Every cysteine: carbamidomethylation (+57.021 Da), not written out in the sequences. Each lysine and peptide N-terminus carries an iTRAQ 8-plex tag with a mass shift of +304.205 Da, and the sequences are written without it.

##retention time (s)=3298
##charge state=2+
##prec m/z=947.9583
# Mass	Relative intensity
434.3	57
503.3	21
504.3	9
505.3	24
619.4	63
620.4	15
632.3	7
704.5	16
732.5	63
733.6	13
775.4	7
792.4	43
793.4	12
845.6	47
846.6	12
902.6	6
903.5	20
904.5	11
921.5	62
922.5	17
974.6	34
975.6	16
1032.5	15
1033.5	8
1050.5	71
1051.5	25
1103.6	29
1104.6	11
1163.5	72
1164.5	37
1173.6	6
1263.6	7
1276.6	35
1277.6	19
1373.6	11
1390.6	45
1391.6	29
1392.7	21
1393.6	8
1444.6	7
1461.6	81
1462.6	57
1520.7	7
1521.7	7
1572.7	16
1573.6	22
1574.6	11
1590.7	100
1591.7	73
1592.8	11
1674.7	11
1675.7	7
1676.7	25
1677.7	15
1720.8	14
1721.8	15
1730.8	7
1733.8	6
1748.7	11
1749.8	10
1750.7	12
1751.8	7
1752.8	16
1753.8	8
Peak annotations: 503.3 [y4], 632.3 [y5], 792.4 [y6], 921.5 [y7], 1050.5 [y8], 1163.5 [y9], 1276.6 [y10], 1390.6 [y11], 1461.6 [y12], 434.3 [b1], 505.3 [b2], 619.4 [b3], 732.5 [b4], 845.6 [b5], 974.6 [b6], 1103.6 [b7], 1263.6 [b8], 1520.7 [b10], 1720.8 [b12], 775.4 [y6-NH3], 903.5 [y7-H2O], 1032.5 [y8-H2O], 1373.6 [y11-NH3], 1444.6 [y12-NH3], 704.5 [a4], 504.3 [y4 isotope], 620.4 [b3 isotope], 733.6 [b4 isotope], 793.4 [y6 isotope], 846.6 [b5 isotope], 904.5 [y7-H2O isotope], 922.5 [y7 isotope], 975.6 [b6 isotope], 1033.5 [y8-H2O isotope], 1051.5 [y8 isotope], 1104.6 [b7 isotope], 1164.5 [y9 isotope], 1277.6 [y10 isotope], 1391.6 [y11 isotope], 1462.6 [y12 isotope], 1521.7 [b10 isotope], 1721.8 [b12 isotope]
ID: EANLLEECEQAER
Estimated probability: 99%
Monoisotopic mass: 1893.9045 Da | Precursor mass error: -1.3 ppm | Cleavages seen: 11 of 12 | Protein: ERO1-like protein alpha (Ero1a, Q8R4A1) | Precursor neutral mass: 1893.902 Da

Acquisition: Sampled organism(s): Rattus rattus. Conditions of this sample: material: INS-1E insulinoma cells; strain: INS-1E. Digestion of the proteins employed trypsin. Precursors were fragmented using CID; instrument: LTQ Orbitrap Velos. Expect fragment mass errors of up to 0.5 m/z.